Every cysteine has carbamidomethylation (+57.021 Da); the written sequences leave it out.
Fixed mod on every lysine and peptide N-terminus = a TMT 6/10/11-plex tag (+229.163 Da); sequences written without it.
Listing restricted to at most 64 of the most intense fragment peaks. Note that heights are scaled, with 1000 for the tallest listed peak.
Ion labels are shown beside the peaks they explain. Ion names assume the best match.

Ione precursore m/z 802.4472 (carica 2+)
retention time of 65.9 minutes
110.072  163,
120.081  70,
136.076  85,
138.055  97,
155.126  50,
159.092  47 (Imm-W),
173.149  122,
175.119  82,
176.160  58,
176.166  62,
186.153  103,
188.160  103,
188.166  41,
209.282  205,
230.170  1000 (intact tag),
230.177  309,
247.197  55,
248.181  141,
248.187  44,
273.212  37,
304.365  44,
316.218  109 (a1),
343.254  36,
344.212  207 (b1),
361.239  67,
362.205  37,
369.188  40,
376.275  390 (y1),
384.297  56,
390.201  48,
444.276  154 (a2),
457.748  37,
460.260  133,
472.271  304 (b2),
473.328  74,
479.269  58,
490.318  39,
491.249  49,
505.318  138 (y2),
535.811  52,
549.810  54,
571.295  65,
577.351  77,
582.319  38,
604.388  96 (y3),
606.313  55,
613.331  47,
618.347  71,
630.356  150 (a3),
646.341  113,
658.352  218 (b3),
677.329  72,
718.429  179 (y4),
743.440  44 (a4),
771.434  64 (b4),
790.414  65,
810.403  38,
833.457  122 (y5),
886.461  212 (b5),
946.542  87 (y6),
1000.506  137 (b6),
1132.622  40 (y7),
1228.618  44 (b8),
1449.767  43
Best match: NQWIDNVEK - high, 99%
Modified residues: only the fixed ones; Error: +1.7 ppm; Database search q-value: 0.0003; Source protein: Vinculin (VCL, P18206); Organism: Homo sapiens; Observed mass: 1602.880 Da

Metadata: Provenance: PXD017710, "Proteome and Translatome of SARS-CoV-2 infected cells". The sample originates from Homo sapiens. Conditions of this sample: run type: fraction series; material: cells; fraction: 5. Digested with trypsin. The measurements used Q Exactive HF as the mass spectrometer and HCD for fragmentation.